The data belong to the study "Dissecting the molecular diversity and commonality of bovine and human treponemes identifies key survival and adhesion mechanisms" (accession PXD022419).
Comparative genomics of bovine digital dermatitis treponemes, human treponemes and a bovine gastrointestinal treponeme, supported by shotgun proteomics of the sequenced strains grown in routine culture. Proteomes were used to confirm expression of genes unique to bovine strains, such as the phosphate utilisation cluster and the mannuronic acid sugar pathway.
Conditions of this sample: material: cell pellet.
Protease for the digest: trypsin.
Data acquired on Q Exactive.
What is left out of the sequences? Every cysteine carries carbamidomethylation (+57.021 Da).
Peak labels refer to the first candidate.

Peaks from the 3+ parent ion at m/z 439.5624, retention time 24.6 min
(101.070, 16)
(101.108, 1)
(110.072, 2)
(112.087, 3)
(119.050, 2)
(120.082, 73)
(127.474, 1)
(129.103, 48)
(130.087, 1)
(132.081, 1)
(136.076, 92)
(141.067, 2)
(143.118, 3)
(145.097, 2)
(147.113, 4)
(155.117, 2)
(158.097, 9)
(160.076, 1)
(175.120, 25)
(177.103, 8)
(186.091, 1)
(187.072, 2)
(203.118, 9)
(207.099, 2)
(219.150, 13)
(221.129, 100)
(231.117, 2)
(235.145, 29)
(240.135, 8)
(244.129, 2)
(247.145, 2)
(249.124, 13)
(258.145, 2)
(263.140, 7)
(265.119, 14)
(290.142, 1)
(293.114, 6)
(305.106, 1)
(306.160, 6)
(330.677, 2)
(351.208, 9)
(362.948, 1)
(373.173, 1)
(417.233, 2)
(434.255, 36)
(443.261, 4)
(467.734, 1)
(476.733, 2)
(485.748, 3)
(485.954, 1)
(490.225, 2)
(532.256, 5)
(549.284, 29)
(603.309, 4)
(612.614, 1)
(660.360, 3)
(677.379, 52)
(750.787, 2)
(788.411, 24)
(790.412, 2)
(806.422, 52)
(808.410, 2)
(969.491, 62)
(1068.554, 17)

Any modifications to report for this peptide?
No modification to report.

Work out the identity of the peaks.
a2 (221.129), Imm-Y (136.076), Imm-F (120.082), y7 (969.491), y5 (677.379), y6 (806.422), y3 (434.255), internal-VY-CO (235.145), y4 (549.284), y1 (175.120), y6-H2O (788.411), y8 (1068.554), internal-YE-CO (265.119), b2 (249.124), internal-FV-CO (219.150), internal-EK-H2O (240.135), internal-VY (263.140), y2 (306.160), internal-YE (293.114), y4-NH3 (532.256), Imm-R-NH3 (112.087), y7-NH3^2 (476.733), internal-FV (247.145), internal-KD (244.129), internal-EK (258.145), y3-NH3 (417.233), y5-NH3^2 (330.677), internal-EKD (373.173), Imm-K (101.108)

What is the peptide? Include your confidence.
1. TFVYEKDKMR (confidence 99%)

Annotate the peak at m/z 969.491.
The annotation at m/z 969.491 is y7, which stands for the last 7 residues (YEKDKMR), charge 1+.